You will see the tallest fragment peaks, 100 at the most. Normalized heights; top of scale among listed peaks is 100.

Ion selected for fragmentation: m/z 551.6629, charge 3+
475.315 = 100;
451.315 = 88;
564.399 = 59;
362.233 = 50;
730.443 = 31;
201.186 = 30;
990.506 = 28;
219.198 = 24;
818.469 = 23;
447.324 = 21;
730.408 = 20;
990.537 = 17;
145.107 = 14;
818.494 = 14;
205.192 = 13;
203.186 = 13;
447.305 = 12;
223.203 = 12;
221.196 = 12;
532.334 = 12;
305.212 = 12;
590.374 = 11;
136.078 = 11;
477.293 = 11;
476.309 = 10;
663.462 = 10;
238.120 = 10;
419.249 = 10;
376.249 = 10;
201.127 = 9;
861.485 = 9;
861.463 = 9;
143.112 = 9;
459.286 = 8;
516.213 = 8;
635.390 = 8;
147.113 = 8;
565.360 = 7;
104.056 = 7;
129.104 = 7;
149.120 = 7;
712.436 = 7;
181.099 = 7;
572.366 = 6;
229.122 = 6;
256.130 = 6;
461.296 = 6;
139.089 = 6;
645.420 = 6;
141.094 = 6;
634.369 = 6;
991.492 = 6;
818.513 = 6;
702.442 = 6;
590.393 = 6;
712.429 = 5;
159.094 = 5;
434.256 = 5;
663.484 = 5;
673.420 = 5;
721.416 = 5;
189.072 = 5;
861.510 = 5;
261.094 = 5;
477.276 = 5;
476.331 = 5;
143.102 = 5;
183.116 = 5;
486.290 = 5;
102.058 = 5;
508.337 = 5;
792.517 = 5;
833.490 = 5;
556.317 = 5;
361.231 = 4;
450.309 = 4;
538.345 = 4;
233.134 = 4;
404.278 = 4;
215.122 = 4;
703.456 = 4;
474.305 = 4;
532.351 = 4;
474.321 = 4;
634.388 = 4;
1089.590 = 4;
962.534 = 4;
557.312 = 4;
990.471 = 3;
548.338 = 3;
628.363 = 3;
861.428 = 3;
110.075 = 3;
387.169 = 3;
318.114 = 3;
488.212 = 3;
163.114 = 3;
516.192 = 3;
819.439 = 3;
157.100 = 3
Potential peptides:
1. [+304.2054]-EQWLEVIK[+304.2054] (95%)
PTMs: an iTRAQ 8-plex tag on the N-terminus and an iTRAQ 8-plex tag on K8 | Molecular formula: C63[13C]14H125N17[15N]2O20 | Calculated monoisotopic mass: 1651.9759 Da | Precursor mass error: -5.4 ppm | Matched intensity: 21% | Backbone bonds with an ion: 5 of 7 | From protein: E3 ubiquitin-protein ligase RNF8 (RNF8, A0ABI7YHF0) | Residues: 483-490 | Precursor neutral mass: 1651.967 Da | Stretches of unproven order: Q2-L4
Interpreted peaks: 159.094 (W immonium), 305.212 (intact tag), 434.256 (b_1), 451.315 (y_1), 564.399 (y_2), 663.462 (y_3), 792.517 (y_4), 861.485 (b_4), 990.506 (b_5), 1089.590 (b_6)

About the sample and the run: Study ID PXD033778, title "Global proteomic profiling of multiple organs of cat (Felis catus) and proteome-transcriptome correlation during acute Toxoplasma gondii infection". The sample comes from Felis catus. Experimental condition: time: 7 days post-infection. Digestion was done with trypsin. Recorded on TripleTOF 5600.